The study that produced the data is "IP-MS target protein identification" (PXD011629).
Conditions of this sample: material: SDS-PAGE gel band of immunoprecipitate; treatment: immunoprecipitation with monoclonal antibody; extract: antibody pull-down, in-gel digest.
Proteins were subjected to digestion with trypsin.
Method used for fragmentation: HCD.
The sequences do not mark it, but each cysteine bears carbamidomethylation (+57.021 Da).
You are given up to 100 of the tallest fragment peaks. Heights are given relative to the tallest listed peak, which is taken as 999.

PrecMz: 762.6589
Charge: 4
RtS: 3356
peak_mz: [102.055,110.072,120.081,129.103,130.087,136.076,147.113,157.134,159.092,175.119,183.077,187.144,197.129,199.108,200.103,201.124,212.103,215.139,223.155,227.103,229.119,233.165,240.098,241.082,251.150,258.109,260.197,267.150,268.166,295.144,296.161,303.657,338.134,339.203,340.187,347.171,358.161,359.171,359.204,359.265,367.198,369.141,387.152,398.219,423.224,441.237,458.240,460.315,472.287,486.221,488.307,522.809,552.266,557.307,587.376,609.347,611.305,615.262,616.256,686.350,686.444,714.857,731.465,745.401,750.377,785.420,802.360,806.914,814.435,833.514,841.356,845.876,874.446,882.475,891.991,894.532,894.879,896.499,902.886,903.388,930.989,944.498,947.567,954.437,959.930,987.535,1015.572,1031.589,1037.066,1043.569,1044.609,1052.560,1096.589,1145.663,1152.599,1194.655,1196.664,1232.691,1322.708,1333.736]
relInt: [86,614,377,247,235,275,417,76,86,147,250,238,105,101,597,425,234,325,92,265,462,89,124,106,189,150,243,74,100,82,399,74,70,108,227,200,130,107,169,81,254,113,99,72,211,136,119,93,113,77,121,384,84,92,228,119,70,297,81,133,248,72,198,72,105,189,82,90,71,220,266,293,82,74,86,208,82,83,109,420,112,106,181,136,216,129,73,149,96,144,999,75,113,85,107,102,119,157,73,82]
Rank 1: AQFFLHLSPSHYALLQYHYGTLSLLK - confident, 99%
Elemental formula: C147H215N35O36 | Calculated mass: 3046.6069 Da | Precursor error: -0.1 ppm | Matched intensity: 30% | Backbone bonds with an ion: 17 of 25 | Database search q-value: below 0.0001 | Organism: Homo sapiens | Residues the ladder does not order: A1-Q2, F4-L5, H6-S8, P9-H11, G20-L22
Interpreted peaks: 110.072 Imm-H | 120.081 Imm-F | 129.103 y1-18 | 130.087 y1-17 | 136.076 Imm-Y | 147.113 y1 | 183.077 b2-17 | 187.144 y3(2+) | 200.103 b2 | 260.197 y2 | 347.171 b3 | 398.219 int(FLH) | 460.315 y4 | 714.857 b12(2+) | 731.465 y7 | 750.377 b13(2+) | 806.914 b14(2+) | 814.435 y21(3+) | 891.991 y15(2+) | 894.532 y8 | 944.498 b8 | 1031.589 y9 | 1043.569 y18-18(2+) | 1052.560 y18(2+) | 1194.655 y10 | 1322.708 y11
Probable co-eluting peptide: VEEQEPELTSTPNFVVEVIK, charge 3, m/z 763.06; its peaks: 229.119 b2 | 358.161 b3 | 359.265 y3 | 486.221 b4 | 488.307 y4 | 587.376 y5 | 615.262 b5 | 686.444 y6 | 833.514 y7 | 841.356 b7 | 954.437 b8 | 1044.609 y9 | 1145.663 y10 | 1232.691 y11 | 1333.736 y12